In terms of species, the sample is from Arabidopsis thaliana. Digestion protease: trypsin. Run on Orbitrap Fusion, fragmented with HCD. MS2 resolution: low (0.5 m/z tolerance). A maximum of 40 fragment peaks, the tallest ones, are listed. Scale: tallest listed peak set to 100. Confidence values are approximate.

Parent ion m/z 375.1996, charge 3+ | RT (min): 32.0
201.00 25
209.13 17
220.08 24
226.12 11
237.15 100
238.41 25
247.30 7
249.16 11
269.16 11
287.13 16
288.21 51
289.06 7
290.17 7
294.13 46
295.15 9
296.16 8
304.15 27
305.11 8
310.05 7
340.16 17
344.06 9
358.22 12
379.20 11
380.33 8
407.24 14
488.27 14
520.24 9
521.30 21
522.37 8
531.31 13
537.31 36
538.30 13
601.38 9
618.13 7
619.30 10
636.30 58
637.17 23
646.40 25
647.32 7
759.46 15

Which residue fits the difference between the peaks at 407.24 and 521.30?
Taking the difference yields 114.06, in agreement with asparagine (N), residue mass 114.04.

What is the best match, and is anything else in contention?
VHGLNDIAER
Assignment confidence: 0.99

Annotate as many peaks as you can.
a2: 209.13
b2: 237.15
y2-17: 287.13
b3: 294.13
y2: 304.15
a4: 379.20
b4: 407.24
y4: 488.27
b5: 521.30
b5+i: 522.37
b6: 636.30
b6+i: 637.17